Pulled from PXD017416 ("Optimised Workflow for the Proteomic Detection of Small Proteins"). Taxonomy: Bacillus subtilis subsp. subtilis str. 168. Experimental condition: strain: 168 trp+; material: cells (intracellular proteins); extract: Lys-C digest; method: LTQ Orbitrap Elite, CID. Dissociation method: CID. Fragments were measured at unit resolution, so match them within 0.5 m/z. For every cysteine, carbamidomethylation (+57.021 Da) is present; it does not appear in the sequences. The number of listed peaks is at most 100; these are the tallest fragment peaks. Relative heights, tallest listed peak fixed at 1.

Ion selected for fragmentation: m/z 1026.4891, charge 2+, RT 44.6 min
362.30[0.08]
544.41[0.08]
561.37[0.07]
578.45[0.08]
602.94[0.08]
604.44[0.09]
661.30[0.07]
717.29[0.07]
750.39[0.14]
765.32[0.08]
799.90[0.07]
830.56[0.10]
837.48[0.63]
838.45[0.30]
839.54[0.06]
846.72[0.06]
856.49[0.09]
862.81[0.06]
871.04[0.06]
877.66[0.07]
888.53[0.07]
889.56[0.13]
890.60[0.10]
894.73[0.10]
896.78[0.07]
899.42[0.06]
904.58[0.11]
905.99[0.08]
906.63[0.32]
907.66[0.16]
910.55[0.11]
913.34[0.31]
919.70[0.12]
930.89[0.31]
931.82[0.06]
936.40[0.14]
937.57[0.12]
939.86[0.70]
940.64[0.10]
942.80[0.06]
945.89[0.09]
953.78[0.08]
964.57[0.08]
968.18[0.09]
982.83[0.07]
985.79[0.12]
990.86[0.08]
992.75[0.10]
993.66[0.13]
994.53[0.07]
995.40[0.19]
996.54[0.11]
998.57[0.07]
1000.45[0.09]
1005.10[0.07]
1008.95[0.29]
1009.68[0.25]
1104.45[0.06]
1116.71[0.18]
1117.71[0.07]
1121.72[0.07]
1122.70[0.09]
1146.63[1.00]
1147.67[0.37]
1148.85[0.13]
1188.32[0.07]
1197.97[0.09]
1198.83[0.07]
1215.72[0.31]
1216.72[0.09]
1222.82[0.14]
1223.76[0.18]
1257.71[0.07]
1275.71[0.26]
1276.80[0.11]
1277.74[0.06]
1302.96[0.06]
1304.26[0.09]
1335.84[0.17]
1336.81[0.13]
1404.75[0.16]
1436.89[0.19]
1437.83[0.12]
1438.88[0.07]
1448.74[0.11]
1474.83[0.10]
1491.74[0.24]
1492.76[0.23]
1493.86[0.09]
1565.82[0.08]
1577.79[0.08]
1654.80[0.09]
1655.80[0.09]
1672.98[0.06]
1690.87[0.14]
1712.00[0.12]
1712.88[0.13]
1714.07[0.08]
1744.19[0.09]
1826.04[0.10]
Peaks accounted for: {"y3 +SQK": 362.30, "y5 +EI": 604.44, "y7 +IE": 846.72, "y8 +M(ox)": 993.66, "y9 +Q": 1121.72, "y9++": 561.37, "y10 +T": 1222.82, "y11 +L": 1335.84, "y12 +T": 1436.89, "y13 +E": 1565.82, "y16++ +PNT": 939.86, "b7": 717.29, "b8 +L": 830.56, "b13": 1448.74, "b14 +E": 1577.79, "b15 +I": 1690.87, "y10-H2O++": 602.94, "b15-H2O": 1672.98, "y8 13C": 994.53, "y11 13C": 1336.81, "y12 13C": 1437.83}
Candidates:
#1 SSPNTETLTQM(ox)IEEISQK | very high
Modified residues: oxidation on M11
Precursor error: -4.5 ppm
Share of listed intensity explained: 20%
Cleavages seen: 11 of 17
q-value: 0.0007
Protein match: UPF0435 protein YfkK (yfkK, O35019)
Position in protein: 2-19
Species: Bacillus subtilis